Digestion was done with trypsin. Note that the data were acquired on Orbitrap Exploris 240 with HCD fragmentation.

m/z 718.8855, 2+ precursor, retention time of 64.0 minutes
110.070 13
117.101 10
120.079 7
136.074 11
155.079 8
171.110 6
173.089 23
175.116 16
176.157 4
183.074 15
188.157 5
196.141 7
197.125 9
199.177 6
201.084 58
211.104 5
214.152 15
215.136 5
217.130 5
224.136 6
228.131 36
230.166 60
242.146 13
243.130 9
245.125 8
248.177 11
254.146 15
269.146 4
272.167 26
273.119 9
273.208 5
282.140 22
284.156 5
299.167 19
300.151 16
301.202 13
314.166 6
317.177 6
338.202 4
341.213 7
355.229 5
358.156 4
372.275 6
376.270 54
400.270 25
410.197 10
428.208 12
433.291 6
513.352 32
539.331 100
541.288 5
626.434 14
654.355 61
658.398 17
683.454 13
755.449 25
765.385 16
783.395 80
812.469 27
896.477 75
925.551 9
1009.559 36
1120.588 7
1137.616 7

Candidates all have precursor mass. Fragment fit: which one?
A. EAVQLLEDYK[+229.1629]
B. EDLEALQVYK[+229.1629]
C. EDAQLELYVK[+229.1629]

It's A: EAVQLLEDYK[+229.1629]. Ion types: b and y; matched: 11 for A, 3 for B and 1 for C.

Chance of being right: 99%
Ions assigned: 136.074 [Y immonium], 171.110 [internal AV], 173.089 [a2], 183.074 [b2-H2O], 201.084 [b2], 214.152 [internal QL-CO], 215.136 [internal LE-CO], 228.131 [internal VQ], 230.166 [whole tag], 242.146 [internal QL], 243.130 [internal LE], 282.140 [b3-H2O], 299.167 [internal AVQ], 300.151 [b3], 341.213 [internal VQL], 355.229 [internal QLL], 358.156 [internal LED], 376.270 [y1], 410.197 [b4-H2O], 428.208 [b4], 539.331 [y2], 541.288 [b5], 654.355 [y3], 765.385 [y4-H2O], 783.395 [y4], 896.477 [y5], 1009.559 [y6], 1120.588 [y7-NH3], 1137.616 [y7]